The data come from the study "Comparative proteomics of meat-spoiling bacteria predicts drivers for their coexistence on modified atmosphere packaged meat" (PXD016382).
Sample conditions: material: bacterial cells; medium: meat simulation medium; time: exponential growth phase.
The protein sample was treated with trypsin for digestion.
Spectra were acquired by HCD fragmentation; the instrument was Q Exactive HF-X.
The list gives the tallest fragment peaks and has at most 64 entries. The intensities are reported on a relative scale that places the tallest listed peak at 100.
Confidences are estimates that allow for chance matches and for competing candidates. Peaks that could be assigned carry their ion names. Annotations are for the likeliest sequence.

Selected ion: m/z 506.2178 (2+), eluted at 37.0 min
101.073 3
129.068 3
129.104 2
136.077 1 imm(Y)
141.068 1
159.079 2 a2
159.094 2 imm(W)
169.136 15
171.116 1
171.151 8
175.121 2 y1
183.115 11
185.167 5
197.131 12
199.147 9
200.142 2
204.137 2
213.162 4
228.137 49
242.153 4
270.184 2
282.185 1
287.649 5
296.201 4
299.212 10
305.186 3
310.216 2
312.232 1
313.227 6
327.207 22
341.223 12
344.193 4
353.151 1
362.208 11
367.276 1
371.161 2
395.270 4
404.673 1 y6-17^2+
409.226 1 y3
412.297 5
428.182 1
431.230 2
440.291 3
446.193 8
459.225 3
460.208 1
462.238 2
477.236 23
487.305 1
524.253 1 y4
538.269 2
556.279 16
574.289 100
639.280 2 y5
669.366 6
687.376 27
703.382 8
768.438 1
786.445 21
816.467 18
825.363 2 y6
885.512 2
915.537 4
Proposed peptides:
1. GEWDDAYR (0.90)
Modified residues: none | Calculated mass: 1010.4094 Da | Mass error: +11.5 ppm | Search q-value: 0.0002 | Order not fixed by the main ion series: G1-E2, A6-Y7
Probably mixed in: PVIESAIQR/2 at m/z 506.80, with b2 197.131, b3 310.216, y4 487.305, y6 703.382, y7 816.467, y8 915.537